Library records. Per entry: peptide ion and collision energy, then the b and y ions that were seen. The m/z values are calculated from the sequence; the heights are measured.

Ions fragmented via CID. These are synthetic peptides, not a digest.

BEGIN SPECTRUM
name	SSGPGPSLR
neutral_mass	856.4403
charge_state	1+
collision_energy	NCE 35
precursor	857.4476
288.203:155 = y2
329.146:10 = b4
375.235:48 = y3
386.167:36 = b5
472.288:424 = y4
483.220:38 = b6
529.309:65 = y5
570.252:25 = b7
626.362:847 = y6
683.336:999 = b8
683.383:999 = y7
770.416:224 = y8
END SPECTRUM

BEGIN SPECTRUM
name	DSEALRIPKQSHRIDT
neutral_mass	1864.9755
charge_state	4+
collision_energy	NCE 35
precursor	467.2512
203.066:94 = b2
214.450:2 = y5+++
235.092:11 = y2
286.147:20 = y7+++
321.172:32 = y5++
328.846:10 = y8+++
332.109:12 = b3
336.669:43 = b6++
337.526:15 = b9+++
348.177:9 = y3
361.196:57 = y9+++
364.688:94 = y6++
380.212:25 = b10+++
393.211:33 = b7++
403.146:37 = b4
409.223:58 = b11+++
428.717:227 = y7++
450.925:277 = y11+++
454.909:128 = b12+++
488.620:183 = y12+++
492.765:22 = y8++
504.278:77 = y4
512.299:999 = y13+++
516.230:39 = b5
541.291:194 = y9++
544.637:123 = b14+++
555.313:665 = y14+++
569.814:56 = b10++
582.980:369 = b15+++
584.323:584 = y15+++
597.833:44 = y10++
613.330:9 = b11++
641.337:97 = y5
672.331:46 = b6
681.860:8 = b12++
728.369:44 = y6
732.426:22 = y12++
759.910:4 = b13++
785.415:14 = b7
816.452:3 = b14++
832.466:1 = y14++
856.427:16 = y7
882.468:1 = b8
984.522:1 = y8
1010.563:1 = b9
END SPECTRUM

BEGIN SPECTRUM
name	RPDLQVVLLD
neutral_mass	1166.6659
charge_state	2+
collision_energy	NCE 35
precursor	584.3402
247.129:68 = y2
254.161:2 = b2
305.669:1 = b5++
355.203:6 = b6++
360.213:46 = y3
369.188:2 = b3
404.737:87 = b7++
459.281:30 = y4
461.279:534 = b8++
482.272:7 = b4
517.821:999 = b9++
558.350:10 = y5
610.331:12 = b5
686.408:2 = y6
709.399:65 = b6
799.492:1 = y7
808.468:181 = b7
914.519:1 = y8
921.552:290 = b8
1034.636:3 = b9
END SPECTRUM

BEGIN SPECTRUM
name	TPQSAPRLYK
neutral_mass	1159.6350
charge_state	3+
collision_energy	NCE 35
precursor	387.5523
147.113:53 = y1
199.108:208 = b2
212.134:7 = y3++
290.184:29 = y4++
310.176:50 = y2
327.166:53 = b3
338.711:81 = y5++
369.698:306 = b7++
374.229:119 = y6++
414.198:32 = b4
417.745:453 = y7++
423.260:32 = y3
426.240:38 = b8++
481.775:859 = y8++
485.235:28 = b5
507.772:178 = b9++
530.301:999 = y9++
579.361:7 = y4
582.288:10 = b6
676.414:45 = y5
738.389:1 = b7
747.451:17 = y6
834.483:25 = y7
851.473:8 = b8
END SPECTRUM

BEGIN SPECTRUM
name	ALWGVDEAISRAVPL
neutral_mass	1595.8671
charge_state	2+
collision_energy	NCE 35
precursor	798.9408
229.155:147 = y2
328.223:14 = y3
371.208:3 = b3
378.242:1 = y7++
399.260:5 = y4
428.229:2 = b4
478.282:1 = y9++
527.298:5 = b5
555.361:16 = y5
599.814:95 = b11++
635.333:131 = b12++
642.325:12 = b6
642.393:12 = y6
684.867:391 = b13++
706.880:4 = y13++
733.394:75 = b14++
755.477:15 = y7
763.422:10 = y14++
771.367:31 = b7
826.515:2 = y8
842.404:8 = b8
955.488:11 = b9
955.557:11 = y9
1042.520:5 = b10
1070.584:3 = y10
1169.652:1 = y11
1198.621:17 = b11
1226.674:1 = y12
1269.659:54 = b12
1368.727:999 = b13
1465.780:1 = b14
END SPECTRUM

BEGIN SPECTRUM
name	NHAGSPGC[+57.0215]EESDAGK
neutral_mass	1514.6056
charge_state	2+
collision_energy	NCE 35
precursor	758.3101
252.109:182 = b2
275.171:147 = y3
323.146:211 = b3
380.168:67 = b4
390.198:11 = y4
467.200:250 = b5
477.230:18 = y5
520.199:23 = b10++
525.214:40 = y10++
563.715:122 = b11++
597.241:54 = y12++
606.273:29 = y6
621.228:82 = b12++
621.274:82 = b7
632.759:66 = y13++
656.747:71 = b13++
685.257:59 = b14++
701.289:538 = y14++
895.346:91 = y8
910.347:83 = b9
952.368:10 = y9
1039.390:92 = b10
1049.420:999 = y10
1126.422:58 = b11
1136.452:76 = y11
1193.474:695 = y12
1241.449:188 = b12
1264.511:910 = y13
1369.507:31 = b14
END SPECTRUM

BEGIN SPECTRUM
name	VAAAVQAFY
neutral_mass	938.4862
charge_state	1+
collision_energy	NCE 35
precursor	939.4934
313.187:51 = b4
329.150:20 = y2
400.187:4 = y3
412.255:59 = b5
528.245:133 = y4
540.314:169 = b6
611.351:405 = b7
627.314:41 = y5
698.351:19 = y6
758.420:999 = b8
769.388:46 = y7
840.425:2 = y8
END SPECTRUM